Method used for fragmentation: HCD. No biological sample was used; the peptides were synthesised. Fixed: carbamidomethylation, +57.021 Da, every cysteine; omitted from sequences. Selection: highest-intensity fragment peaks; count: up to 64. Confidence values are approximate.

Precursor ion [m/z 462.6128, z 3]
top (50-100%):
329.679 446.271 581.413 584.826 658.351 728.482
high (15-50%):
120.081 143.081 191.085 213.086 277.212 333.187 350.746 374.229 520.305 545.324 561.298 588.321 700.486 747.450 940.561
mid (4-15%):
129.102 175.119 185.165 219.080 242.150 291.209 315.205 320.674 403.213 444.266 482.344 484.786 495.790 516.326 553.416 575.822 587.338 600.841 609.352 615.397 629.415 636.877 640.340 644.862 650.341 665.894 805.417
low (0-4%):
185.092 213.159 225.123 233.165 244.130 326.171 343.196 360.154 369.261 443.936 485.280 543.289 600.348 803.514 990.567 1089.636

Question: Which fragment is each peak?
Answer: y1 +R 175.119, y3 +GT 333.187, y4 +L 446.271, y5 +D 561.298, y6 +P 658.351, y6(2+) 329.679, y7 +F 805.417, y7(2+) 403.213, y10(2+) +RLV 587.338, y11(2+) +V 636.877, b2 +LV 213.159, b3 +R 369.261, b4 +L 482.344, b5 +V 581.413, b5(2+) 291.209, b6 +F 728.482, b8 +PD 940.561, y5-H2O 543.289, y6-H2O 640.340, y6-H2O(2+) 320.674, b4-NH3(2+) 233.165, a2 185.165, a5 553.416, a6 700.486, PD-CO internal 185.092, PD internal 213.086, PDL internal 326.171, FPD internal 360.154, RLVF internal 516.326, F immonium 120.081

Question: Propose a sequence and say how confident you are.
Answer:
  LVRLVFPDLGTR, very strong, 99%

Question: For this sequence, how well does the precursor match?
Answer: We calculate m/z 462.6136, so the error is -1.8 ppm.

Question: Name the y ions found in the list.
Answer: y1, y3, y4, y5, y6, y7, y10 and y11.

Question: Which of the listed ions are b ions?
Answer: b2, b3, b4, b5, b6 and b8.